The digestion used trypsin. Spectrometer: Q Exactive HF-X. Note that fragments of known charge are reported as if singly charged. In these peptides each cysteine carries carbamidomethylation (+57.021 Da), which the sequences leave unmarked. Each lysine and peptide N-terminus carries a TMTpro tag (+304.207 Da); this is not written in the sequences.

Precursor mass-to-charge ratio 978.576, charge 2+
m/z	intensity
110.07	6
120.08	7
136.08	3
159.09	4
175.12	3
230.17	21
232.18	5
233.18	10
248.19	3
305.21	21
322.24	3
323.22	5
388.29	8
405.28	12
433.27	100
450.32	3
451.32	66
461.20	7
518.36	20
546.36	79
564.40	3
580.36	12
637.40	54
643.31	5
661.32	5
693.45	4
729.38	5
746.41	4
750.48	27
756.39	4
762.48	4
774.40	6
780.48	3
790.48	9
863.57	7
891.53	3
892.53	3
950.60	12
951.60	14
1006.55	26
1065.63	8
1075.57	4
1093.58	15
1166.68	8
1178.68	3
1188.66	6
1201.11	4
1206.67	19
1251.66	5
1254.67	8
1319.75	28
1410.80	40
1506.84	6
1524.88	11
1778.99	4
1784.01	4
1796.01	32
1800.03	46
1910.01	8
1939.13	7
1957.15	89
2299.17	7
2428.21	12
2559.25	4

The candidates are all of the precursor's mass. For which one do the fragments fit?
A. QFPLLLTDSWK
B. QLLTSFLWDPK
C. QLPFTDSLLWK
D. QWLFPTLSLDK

Option: C; peptide: QLPFTDSLLWK. Matched b and y ion counts: 6 for A, 4 for B, 16 for C and 2 for D.

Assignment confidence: very high
Peak identities:
y1 +K 451.32
y2 +W 637.40
y3 +L 750.48
y4 +L 863.57
y5 +S 950.60
y6 +D 1065.63
y7 +T 1166.68
y9 +PF 1410.80
b1 +Q 433.27
b2 +L 546.36
b4 +PF 790.48
b5 +T 891.53
b6 +D 1006.55
b7 +S 1093.58
b8 +L 1206.67
b9 +L 1319.75
y10-NH3 1506.84
b7-H2O 1075.57
b8-H2O 1188.66
a1 405.28
a2 518.36
a4 762.48
a8 1178.68
int(PFTD) 461.20
int(PFTDSL) 661.32
immonium F 120.08
immonium W 159.09
intact tag 305.21
b5 M+1 892.53
y5 M+1 951.60